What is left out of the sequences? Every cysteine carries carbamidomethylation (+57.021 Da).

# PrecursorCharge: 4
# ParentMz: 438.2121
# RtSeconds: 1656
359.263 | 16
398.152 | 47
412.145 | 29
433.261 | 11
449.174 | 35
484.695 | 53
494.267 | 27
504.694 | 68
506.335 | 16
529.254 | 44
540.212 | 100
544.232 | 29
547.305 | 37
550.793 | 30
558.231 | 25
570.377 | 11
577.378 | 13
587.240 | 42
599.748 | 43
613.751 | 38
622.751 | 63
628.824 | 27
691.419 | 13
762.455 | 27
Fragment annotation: y3 +LVK = 359.26 | y4 +F = 506.34 | y5 +A = 577.38 | y6 +N = 691.42 | y7 +A = 762.46 | y10²⁺ +HGH = 547.31 | y11²⁺ +Y = 628.82 | b10²⁺ = 587.24 | b11²⁺ +A = 622.75 | b11-H2O²⁺ = 613.75
Assignment: FEGCYHGHANAFLVK
How sure: 99%
Runners-up: none close
Mods: only the fixed ones
Elemental formula: C80H112N22O21S
Theoretical neutral mass: 1748.8093 Da
Measured neutral mass: 1748.819 Da
Stretches of unproven order: F1-C4, H6-H8, L13-K15

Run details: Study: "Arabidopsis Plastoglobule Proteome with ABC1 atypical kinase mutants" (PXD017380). The biological source of the sample is Arabidopsis thaliana. The sample: strain: Col-0; time: 2.5 weeks growth; medium: soil, 16 hour photoperiod. For digestion, trypsin was used. Data were collected on Q Exactive.